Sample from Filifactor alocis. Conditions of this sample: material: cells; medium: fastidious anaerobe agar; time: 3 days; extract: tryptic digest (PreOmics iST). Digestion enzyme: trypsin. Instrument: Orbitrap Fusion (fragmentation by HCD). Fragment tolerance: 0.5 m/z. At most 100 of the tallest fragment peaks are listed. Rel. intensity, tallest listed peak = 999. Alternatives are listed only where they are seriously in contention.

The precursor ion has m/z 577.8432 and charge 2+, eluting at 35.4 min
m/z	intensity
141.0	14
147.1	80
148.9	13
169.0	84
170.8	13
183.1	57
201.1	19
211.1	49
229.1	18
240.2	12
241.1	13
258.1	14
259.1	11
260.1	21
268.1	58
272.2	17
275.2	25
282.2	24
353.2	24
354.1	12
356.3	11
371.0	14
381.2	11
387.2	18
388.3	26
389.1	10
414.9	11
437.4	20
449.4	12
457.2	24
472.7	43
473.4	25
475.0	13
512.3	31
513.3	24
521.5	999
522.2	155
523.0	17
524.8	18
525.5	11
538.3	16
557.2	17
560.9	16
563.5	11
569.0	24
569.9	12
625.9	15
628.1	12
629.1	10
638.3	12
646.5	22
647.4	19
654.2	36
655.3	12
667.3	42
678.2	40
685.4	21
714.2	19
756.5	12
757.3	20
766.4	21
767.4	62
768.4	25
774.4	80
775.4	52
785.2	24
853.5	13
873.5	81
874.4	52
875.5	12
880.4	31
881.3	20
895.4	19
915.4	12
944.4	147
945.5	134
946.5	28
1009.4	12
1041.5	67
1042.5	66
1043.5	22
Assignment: IPAVQEEIKK
Confidence: 99%
Modifications: none
Monoisotopic mass: 1153.6707 Da
Share of listed intensity explained: 58%
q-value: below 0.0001
Precursor neutral mass: 1153.672 Da
Order not shown by the fragments: none
Matched peaks:
521.5  y9++
944.4  y8
873.5  y7
147.1  y1
774.4  y6
1041.5  y9
767.4  b7
183.1  a2
874.4  y7 isotope
775.4  y6 isotope
211.1  b2
472.7  y8++
880.4  b8
388.3  y3
768.4  b7 isotope
275.2  y2
282.2  b3
353.2  a4
646.5  y5
757.3  y6-NH3
437.4  y7++
881.3  b8 isotope